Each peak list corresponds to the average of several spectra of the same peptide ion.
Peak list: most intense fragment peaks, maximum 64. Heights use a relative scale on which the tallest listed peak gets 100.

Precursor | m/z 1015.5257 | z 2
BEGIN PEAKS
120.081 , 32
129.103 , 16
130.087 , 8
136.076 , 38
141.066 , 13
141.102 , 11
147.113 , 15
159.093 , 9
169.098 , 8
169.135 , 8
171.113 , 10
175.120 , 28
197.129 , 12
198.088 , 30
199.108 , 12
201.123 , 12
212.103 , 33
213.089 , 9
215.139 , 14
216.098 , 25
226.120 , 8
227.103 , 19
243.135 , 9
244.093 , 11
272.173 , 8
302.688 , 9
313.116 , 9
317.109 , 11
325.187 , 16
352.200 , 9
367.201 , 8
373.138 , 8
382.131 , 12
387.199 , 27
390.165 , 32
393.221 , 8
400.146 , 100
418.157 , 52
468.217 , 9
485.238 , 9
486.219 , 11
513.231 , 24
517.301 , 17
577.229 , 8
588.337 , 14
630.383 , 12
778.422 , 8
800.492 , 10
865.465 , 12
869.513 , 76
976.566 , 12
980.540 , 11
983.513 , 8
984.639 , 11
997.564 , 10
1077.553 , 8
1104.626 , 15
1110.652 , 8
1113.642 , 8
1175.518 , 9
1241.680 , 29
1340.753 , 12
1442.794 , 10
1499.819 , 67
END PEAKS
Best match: SDNTIPEYLQPALAQLEK (confidence 0.99)
PTMs: none; Elemental formula: C90H144N22O31; Bond coverage: 9 of 17; Order taken from the database: S1-N3, P6-Y8, P11-L13, Q15-E17
Assignments:
147.113,y1
517.301,y4
588.337,y5
869.513,y8
997.564,y9
1110.652,y10
1499.819,y13
317.109,b3
418.157,b4
129.103,y1-H2O
130.087,y1-NH3
980.540,y9-NH3
400.146,b4-H2O
513.231,b5-H2O
390.165,a4
136.076,imm(Y)

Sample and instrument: The sample was prepared from Escherichia coli. The data were collected using HCD fragmentation.